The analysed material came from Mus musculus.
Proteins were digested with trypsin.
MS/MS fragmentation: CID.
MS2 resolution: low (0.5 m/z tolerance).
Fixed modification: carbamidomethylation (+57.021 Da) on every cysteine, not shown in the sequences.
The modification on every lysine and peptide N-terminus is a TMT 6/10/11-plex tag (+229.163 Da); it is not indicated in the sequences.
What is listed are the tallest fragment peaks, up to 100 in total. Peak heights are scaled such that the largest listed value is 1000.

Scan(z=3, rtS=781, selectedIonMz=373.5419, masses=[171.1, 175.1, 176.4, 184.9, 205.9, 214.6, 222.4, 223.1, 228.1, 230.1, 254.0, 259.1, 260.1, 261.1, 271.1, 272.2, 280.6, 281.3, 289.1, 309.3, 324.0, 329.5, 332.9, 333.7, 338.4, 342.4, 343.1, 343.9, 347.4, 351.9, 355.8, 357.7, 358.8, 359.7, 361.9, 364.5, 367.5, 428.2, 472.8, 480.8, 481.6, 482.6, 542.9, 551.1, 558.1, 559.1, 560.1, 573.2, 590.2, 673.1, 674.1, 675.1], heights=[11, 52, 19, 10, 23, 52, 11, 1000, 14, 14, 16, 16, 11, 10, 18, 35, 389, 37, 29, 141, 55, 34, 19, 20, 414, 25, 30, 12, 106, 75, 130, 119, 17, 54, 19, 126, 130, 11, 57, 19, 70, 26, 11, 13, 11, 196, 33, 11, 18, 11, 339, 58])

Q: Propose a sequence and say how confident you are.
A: ITDDNRR
Conf.: confident, 99%

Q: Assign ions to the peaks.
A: 175.1 (y1); 223.1 (y3(2+)); 280.6 (y4(2+)); 338.4 (y5(2+)); 343.1 (b1); 367.5 (precursor-H2O(3+)); 472.8 (b6(2+)); 559.1 (b3); 674.1 (b4)